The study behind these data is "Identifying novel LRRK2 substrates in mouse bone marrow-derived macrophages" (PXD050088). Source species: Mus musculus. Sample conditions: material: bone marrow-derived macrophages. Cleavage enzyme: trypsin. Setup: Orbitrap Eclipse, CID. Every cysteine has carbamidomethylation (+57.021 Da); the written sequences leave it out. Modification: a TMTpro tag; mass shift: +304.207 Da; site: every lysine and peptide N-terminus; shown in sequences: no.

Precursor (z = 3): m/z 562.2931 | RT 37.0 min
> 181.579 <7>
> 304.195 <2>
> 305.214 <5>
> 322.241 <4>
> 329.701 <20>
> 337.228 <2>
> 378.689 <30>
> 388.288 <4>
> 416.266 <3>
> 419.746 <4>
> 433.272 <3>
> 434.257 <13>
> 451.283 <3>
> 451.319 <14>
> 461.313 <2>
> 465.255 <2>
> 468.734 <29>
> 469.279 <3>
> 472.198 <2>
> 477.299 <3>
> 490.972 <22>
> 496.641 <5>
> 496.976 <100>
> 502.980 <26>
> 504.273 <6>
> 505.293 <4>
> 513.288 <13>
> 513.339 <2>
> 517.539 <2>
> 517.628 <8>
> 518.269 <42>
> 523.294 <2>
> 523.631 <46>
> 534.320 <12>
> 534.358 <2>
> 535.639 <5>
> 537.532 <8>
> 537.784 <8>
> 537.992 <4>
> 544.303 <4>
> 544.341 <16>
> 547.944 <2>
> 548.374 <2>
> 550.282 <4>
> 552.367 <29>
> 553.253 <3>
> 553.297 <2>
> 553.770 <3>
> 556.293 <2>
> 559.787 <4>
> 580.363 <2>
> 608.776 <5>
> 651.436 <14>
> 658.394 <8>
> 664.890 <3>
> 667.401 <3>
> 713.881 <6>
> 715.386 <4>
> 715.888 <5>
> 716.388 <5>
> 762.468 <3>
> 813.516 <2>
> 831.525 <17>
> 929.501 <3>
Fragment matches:
cleaved tag 305.214
b3-H3PO4^2 329.701
b3^2 378.689
y5-H3PO4^2 416.266
b1 433.272
y1 451.319
y5^2 465.255
b5-H3PO4^2 468.734
b6-H3PO4^2 518.269
y2-H2O 534.358
y2 552.367
precursor-H2O^3 556.293
b7-H2O^2 608.776
y3 651.436
b3-H3PO4 658.394
y5-H3PO4 831.525
y5 929.501
Peptide: QRS[Phospho]PT[Phospho]VTK (0.98)
Modified residues: phosphorylation on S3 and phosphorylation on T5 | Mass error: -1.9 ppm | Share of listed intensity explained: 37% | Bond coverage: 5 of 7 | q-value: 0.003 | From protein: Serine/arginine repetitive matrix protein 1 (Srrm1, Q52KI8)